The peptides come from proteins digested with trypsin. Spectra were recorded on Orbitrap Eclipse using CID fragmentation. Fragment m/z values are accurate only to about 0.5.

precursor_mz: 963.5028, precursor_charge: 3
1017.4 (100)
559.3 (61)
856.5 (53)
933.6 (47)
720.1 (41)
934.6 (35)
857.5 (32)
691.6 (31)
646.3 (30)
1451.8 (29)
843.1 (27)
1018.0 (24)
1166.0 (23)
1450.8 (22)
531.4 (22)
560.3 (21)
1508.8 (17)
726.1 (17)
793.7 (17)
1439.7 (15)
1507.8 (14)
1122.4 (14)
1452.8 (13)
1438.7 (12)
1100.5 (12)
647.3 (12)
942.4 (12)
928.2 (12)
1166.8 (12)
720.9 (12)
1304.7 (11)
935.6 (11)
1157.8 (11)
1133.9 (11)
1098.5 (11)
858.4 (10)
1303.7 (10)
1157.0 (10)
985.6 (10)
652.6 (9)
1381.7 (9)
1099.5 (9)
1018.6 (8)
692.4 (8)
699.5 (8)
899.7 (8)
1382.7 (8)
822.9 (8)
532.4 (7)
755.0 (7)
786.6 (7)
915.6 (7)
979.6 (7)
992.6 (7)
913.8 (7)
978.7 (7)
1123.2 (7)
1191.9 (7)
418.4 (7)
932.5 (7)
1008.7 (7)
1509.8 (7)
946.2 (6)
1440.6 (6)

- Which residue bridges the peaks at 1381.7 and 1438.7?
  Observed difference: 57.0. Matching residue: glycine (G). Residue mass: 57.0.

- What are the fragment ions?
  559.3 (y5), 646.3 (y6), 856.5 (y8), 1098.5 (y10), 1381.7 (y13), 691.6 (y13^2+), 1438.7 (y14), 720.1 (y14^2+), 793.7 (y15^2+), 978.7 (y18^2+), 418.4 (b1), 531.4 (b2), 699.5 (b4), 786.6 (b5), 933.6 (b6), 1303.7 (b9), 652.6 (b9^2+), 1450.8 (b10), 726.1 (b10^2+), 1507.8 (b11), 1017.4 (b16^2+), 1166.0 (b19^2+), 915.6 (b6-H2O), 532.4 (b2 iso1), 560.3 (y5 iso1), 647.3 (y6 iso1), 857.5 (y8 iso1), 934.6 (b6 iso1), 1099.5 (y10 iso1), 1382.7 (y13 iso1)

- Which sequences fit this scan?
  [TMTpro]-LLPASFPC[Carbamidomethyl]IFGPGENQPLSPEASR
Conf.: secure

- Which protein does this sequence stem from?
  5-oxoprolinase (OPLAH, O14841), residues 401 to 424.

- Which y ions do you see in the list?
  y5, y6, y8, y10, y13, y14, y15 and y18.